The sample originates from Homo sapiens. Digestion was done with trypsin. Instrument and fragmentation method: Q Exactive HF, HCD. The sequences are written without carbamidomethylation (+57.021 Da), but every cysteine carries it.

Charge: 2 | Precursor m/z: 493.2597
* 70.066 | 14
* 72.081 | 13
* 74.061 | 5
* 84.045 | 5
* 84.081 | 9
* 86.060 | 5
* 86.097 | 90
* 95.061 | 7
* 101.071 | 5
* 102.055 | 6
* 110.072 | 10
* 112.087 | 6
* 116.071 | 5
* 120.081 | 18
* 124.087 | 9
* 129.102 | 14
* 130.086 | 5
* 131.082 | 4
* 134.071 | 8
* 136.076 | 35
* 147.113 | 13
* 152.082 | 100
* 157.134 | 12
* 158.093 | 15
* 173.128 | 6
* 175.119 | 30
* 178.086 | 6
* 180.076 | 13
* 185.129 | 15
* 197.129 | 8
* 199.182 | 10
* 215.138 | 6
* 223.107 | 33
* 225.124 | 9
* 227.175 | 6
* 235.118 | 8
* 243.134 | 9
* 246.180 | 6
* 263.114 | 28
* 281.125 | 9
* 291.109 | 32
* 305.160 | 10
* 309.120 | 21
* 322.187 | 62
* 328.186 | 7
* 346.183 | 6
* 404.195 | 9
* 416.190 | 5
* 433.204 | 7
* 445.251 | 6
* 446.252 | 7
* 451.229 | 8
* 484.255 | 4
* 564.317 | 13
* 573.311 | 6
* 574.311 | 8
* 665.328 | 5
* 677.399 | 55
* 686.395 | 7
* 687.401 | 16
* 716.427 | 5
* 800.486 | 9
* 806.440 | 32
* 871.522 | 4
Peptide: [Acetyl]-HELIEFR
Assignment confidence: 90%
Molecular formula: C45H68N12O13 | Calculated mass: 984.5029 Da | Share of listed intensity explained: 61% | Bond coverage: 6 of 6 | Taxon: Homo sapiens | Observed mass: 984.505 Da
Fragment annotation: 84.045 is imm(E-H2O); 86.097 is imm(L/I); 102.055 is imm(E); 110.072 is imm(H); 112.087 is imm(R-NH3); 120.081 is imm(F); 152.082 is a1; 158.093 is y1-NH3; 175.119 is y1; 180.076 is b1; 199.182 is internal LI-CO; 215.138 is internal EL-CO; 225.124 is internal EL-H2O; 227.175 is internal LI; 243.134 is internal EL; 281.125 is a2; 291.109 is b2-H2O; 305.160 is y2-NH3; 309.120 is b2; 322.187 is y2; 404.195 is b3-H2O; 451.229 is y3; 484.255 is precursor-H2O 2+; 564.317 is y4; 677.399 is y5; 806.440 is y6